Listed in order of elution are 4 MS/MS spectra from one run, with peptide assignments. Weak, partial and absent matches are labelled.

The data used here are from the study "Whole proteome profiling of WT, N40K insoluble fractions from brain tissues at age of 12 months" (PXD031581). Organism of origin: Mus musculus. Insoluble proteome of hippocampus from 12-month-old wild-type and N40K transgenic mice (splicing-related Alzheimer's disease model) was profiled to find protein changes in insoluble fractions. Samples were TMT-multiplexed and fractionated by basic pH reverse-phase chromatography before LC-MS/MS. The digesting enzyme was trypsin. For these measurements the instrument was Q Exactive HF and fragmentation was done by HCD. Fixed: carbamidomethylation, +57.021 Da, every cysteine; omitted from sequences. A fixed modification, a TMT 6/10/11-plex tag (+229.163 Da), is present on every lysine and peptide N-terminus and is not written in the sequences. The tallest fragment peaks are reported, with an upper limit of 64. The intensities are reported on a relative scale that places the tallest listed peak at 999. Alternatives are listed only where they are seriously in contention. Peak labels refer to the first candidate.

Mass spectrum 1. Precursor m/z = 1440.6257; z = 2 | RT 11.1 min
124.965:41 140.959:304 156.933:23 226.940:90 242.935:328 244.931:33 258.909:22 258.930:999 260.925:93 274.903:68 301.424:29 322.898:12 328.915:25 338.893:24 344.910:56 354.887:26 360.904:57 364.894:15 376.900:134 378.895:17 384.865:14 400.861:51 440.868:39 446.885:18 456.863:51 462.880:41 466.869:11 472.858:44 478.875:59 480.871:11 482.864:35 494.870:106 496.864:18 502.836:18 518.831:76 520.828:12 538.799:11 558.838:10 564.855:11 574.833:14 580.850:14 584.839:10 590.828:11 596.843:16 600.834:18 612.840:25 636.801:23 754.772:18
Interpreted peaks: none made
Top candidate: none found
Precursor neutral mass: 2879.237 Da

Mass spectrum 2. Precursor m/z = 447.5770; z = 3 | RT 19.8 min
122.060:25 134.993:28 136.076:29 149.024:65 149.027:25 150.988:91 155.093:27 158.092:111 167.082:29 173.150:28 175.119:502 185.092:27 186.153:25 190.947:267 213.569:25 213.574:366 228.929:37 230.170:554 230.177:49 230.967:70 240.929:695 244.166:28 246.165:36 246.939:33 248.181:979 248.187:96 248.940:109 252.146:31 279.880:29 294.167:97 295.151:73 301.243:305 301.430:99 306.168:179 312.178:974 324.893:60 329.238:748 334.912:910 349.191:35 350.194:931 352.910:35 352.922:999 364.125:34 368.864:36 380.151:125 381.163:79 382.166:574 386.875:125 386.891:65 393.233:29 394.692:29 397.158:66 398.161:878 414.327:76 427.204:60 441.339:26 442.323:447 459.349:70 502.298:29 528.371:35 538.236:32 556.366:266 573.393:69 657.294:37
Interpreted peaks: none made
Top candidate: no reliable match
Precursor neutral mass: 1339.709 Da

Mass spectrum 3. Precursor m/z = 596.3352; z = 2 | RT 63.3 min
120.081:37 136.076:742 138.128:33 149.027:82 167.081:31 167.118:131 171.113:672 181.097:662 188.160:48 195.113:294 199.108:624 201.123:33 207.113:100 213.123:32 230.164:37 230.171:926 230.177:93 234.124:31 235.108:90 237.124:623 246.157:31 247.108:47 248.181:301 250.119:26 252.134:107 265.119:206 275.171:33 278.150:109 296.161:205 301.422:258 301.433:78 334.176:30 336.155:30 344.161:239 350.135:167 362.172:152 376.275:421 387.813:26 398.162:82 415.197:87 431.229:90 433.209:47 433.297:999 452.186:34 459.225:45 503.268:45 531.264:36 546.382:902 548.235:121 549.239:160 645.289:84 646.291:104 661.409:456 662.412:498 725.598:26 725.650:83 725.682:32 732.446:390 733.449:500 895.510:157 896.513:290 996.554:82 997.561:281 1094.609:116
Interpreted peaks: none made
Top candidate: no peptide assigned
Precursor neutral mass: 1190.656 Da

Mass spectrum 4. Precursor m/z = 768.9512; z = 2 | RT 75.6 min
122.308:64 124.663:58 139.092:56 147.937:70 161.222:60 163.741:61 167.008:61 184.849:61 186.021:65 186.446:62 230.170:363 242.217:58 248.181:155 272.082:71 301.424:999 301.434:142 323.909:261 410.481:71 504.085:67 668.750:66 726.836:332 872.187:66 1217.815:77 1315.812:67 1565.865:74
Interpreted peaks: none made
Top candidate: unknown
Precursor neutral mass: 1535.888 Da